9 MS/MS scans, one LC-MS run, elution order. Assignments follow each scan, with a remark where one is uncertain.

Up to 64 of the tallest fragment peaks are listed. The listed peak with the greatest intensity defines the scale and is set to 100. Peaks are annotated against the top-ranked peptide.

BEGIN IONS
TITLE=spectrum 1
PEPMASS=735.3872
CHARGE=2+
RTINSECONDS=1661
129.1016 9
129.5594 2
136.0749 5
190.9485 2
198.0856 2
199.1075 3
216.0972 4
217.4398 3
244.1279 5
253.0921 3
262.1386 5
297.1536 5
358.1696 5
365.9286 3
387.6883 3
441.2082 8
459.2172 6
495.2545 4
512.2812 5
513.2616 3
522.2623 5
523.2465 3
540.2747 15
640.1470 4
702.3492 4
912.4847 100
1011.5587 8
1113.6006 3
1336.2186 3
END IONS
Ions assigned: y7 = 702.3492, y9 +PL = 912.4847, y10 +V = 1011.5587, b3 +SGV = 244.1279, b4 +N = 358.1696, b5 +T = 459.2172, b5-H2O = 441.2082, b6-H2O = 540.2747, internal NT-H2O = 198.0856, internal NT = 216.0972
Rank 1: SGVNTVPLGQAEAAR
Match probability: 0.90
Modifications: none; Bonds covered: 5 of 14; Observed mass: 1468.760 Da

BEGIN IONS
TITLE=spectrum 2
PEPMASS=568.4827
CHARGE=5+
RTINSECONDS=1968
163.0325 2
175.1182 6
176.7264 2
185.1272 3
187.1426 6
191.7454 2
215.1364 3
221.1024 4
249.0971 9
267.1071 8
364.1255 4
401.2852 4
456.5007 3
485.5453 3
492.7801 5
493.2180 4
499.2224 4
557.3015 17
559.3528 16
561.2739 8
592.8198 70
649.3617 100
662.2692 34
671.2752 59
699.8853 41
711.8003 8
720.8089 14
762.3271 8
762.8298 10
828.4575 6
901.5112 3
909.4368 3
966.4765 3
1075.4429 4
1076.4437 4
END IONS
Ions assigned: y1 +R = 175.1182, y3 +LI = 401.2852, y5 +GT = 559.3528, y8 +GPD = 828.4575, y9^2 +R = 492.7801, y10^2 +E = 557.3015, y11^2 +A = 592.8198, y12^2 +L = 649.3617, y13^2 +T = 699.8853, b2 +EH = 267.1071, b11^2 = 671.2752, b12^2 +V = 720.8089, b2-H2O = 249.0971, b3-H2O = 364.1255, b11-H2O^2 = 662.2692, b12-H2O^2 = 711.8003, b13-H2O^2 = 762.3271, internal LA = 185.1272, internal TL-CO = 187.1426, internal TL = 215.1364, b13-H2O^2 iso1 = 762.8298
Rank 1: EHDC[+57.0215]ETERGINVTLAERGPDGTLIR
Match probability: 0.90
Modifications: carbamidomethylation on C4; Bonds covered: 11 of 24; Observed mass: 2837.377 Da

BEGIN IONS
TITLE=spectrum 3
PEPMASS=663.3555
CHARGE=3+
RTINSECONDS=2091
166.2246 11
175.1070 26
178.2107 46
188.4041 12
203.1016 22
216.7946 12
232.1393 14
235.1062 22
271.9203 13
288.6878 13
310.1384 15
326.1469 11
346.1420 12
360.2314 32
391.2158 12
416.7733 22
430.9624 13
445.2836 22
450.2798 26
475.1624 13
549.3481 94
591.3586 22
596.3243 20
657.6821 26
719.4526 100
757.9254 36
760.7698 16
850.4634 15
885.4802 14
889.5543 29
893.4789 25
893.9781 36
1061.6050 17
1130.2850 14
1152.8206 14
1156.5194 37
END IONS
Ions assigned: y3 +FRK = 450.2798, y4 +V = 549.3481, y6 +GI = 719.4526, y6^2 = 360.2314, y7^2 +L = 416.7733, y8 +G = 889.5543, y8^2 = 445.2836, y10 +GD = 1061.6050, y17^2 = 893.4789, b2 +TT = 203.1016, b12 = 1156.5194, a2 = 175.1070, precursor-NH3^3 = 657.6821, y17^2 iso1 = 893.9781
Rank 1: TTSNAHTLTGDGLGIVFRK
Match probability: 0.90
Modifications: none; Bonds covered: 7 of 18; Observed mass: 1987.045 Da

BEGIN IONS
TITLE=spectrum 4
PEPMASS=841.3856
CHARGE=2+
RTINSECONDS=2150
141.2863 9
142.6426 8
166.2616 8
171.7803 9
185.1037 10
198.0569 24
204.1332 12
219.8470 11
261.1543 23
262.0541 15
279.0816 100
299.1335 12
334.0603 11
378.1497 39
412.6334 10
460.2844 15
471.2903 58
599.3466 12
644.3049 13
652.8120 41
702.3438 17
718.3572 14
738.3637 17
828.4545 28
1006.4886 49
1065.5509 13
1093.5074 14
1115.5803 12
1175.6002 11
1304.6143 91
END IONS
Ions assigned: y4 = 460.2844, y10 = 1006.4886, y13 +PNS = 1304.6143, y13^2 = 652.8120, y14^2 +V = 702.3438, b2 +MM[+15.9949] = 279.0816, b3 +V = 378.1497, internal PNS = 299.1335
Rank 1: MM[+15.9949]VPNSPGGGYDLTAR
Match probability: 0.60
Also possible: M[+15.9949]MVPNSPGGGYDLTAR - 0.25
Observed mass: 1680.757 Da
Looks chimeric with: STGPYSM[+15.9949]ITQQPLGGK (2+), giving y2 = 204.1332, y3 = 261.1543, y5 = 471.2903, y6 = 599.3466, y8 = 828.4545, y11 = 1175.6002

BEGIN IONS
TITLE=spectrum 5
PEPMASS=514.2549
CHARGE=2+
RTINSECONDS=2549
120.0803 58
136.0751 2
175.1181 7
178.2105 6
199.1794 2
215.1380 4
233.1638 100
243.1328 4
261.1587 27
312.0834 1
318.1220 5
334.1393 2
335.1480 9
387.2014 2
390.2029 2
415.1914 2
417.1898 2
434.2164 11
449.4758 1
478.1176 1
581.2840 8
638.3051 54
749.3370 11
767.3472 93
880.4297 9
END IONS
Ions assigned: y1 +R = 175.1181, y2 +C[+57.0215] = 335.1480, y3 +V = 434.2164, y4 +F = 581.2840, y5 +G = 638.3051, y6 +E = 767.3472, y7 +L = 880.4297, b2 +FL = 261.1587, b3 +E = 390.2029, y2-NH3 = 318.1220, y3-NH3 = 417.1898, y6-H2O = 749.3370, a2 = 233.1638, internal LE-CO = 215.1380, internal LE = 243.1328, internal EGF = 334.1393, imm F = 120.0803
Rank 1: FLEGFVC[+57.0215]R
Match probability: 0.99
Modifications: carbamidomethylation on C7; Bonds covered: 7 of 7; Observed mass: 1026.495 Da

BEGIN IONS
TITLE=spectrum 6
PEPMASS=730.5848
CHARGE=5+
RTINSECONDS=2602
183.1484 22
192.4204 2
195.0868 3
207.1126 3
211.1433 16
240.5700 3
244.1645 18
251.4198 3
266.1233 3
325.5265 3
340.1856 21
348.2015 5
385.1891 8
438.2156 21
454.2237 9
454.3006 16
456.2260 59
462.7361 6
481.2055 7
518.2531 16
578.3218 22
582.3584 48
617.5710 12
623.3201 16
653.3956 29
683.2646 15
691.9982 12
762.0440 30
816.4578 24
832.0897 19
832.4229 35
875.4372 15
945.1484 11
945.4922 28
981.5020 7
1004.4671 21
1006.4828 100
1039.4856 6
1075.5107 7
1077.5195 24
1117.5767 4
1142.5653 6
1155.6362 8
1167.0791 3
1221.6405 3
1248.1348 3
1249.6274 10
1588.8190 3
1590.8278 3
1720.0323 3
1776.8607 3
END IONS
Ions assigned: y2 +PK = 244.1645, y4 +PL = 454.3006, y6 +GA = 582.3584, y7 +A = 653.3956, y8 +Y = 816.4578, y9 +E = 945.4922, y11 +PL = 1155.6362, y11^2 = 578.3218, b2 +LP = 211.1433, b3 +H = 348.2015, b10 = 1117.5767, b11^2 +Q = 623.3201, b21^2 = 1142.5653, b21^3 = 762.0440, b23^3 +PI = 832.0897, b26^3 +PLE = 945.1484, a2 = 183.1484, internal HG = 195.0868, internal HQ = 266.1233, internal PLE = 340.1856, internal VDEH = 481.2055, b23^3 iso1 = 832.4229
Rank 1: LPHGAYVELHQPLGPVDEHGHPIPLEYAGAPLPK
Match probability: 0.90
Modifications: none; Bonds covered: 12 of 33; Observed mass: 3647.888 Da

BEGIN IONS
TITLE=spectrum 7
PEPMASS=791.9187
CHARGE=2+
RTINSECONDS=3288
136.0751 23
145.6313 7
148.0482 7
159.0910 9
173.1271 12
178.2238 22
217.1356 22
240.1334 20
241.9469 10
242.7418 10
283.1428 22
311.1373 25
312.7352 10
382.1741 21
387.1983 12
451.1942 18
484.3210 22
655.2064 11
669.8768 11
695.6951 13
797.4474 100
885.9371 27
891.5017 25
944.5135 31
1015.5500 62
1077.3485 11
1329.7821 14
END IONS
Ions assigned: y4 = 484.3210, y7 +PSE = 797.4474, y8 +F = 944.5135, y9 +A = 1015.5500, b2 +YF = 311.1373, b3 +A = 382.1741, b4-H2O = 451.1942, a2 = 283.1428, imm Y = 136.0751
Rank 1: YFASVAFPSEPLVR
Match probability: 0.90
Modifications: none; Bonds covered: 6 of 13; Observed mass: 1581.823 Da

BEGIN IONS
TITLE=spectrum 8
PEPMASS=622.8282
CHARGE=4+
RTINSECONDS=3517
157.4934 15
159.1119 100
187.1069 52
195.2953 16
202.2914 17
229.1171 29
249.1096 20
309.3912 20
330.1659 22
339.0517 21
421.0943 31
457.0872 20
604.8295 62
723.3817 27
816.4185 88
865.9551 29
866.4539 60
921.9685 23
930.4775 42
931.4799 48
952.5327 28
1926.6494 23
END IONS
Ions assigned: y10 = 952.5327, y15^2 = 723.3817, y16^2 +W = 816.4185, y17^2 +V = 865.9551, y18^2 +E = 930.4775, b2 +SV = 187.1069, y18-NH3^2 = 921.9685, a2 = 159.1119, internal ID = 229.1171, internal IDT = 330.1659, y17^2 iso1 = 866.4539
Rank 1: SVIDTLEVWDGHLAAHGAALVASR
Match probability: 0.90
Modifications: none; Bonds covered: 6 of 23; Observed mass: 2487.284 Da

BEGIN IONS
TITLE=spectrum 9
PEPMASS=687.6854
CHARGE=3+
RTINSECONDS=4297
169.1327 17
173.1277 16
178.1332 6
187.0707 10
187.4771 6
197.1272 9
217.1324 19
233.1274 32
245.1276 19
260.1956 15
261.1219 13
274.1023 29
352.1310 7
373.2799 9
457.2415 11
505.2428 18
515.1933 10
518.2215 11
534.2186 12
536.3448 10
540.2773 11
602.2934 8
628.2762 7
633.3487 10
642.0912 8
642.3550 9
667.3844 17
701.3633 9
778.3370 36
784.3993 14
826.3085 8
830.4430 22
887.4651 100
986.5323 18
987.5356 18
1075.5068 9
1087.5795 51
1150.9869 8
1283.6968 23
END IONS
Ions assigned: y2 +LK = 260.1956, y3 +I = 373.2799, y4 +Y = 536.3448, y5 +M = 667.3844, y6 +Y = 830.4430, y7 +G = 887.4651, y8 +V = 986.5323, y9 +T = 1087.5795, y11 +PV = 1283.6968, y11^2 = 642.3550, b3 +SGE = 274.1023, b5 +PF = 518.2215, b7 +PY = 778.3370, b10 +PVT = 1075.5068, y11-H2O^2 = 633.3487, internal PV-CO = 169.1327, internal GE = 187.0707, internal PV = 197.1272, internal PF-CO = 217.1324, internal PY-CO = 233.1274, internal PF = 245.1276, internal PY = 261.1219, internal GYM = 352.1310, internal PYPV = 457.2415, internal PFPY = 505.2428, internal GYMY = 515.1933, internal PFPYP = 602.2934, internal PFPYPV = 701.3633, y8 iso1 = 987.5356
Rank 1: SGEPFPYPVTVGYMYILK
Match probability: 0.99
Modifications: none; Bonds covered: 11 of 17; Observed mass: 2060.034 Da

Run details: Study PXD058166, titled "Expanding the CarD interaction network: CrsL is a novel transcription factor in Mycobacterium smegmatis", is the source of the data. Derived from Mycolicibacterium smegmatis. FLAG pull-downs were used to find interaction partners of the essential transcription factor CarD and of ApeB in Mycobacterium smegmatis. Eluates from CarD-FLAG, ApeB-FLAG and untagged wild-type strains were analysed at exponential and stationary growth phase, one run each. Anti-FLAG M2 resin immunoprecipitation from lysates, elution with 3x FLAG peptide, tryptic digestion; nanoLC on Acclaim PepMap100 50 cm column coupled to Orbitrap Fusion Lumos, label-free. Recorded for this sample: material: cells; genotype: CarD-FLAG; treatment: anhydrotetracycline induction; dose: 1 ng/mL anhydrotetracycline; time: stationary phase (24 h); medium: Middlebrook 7H9 with 0.2% glycerol and 0.05% Tween 80; extract: anti-FLAG immunoprecipitation eluate. Peptides were generated by digestion with trypsin. The instrument was Orbitrap Fusion Lumos, and the fragmentation method was HCD.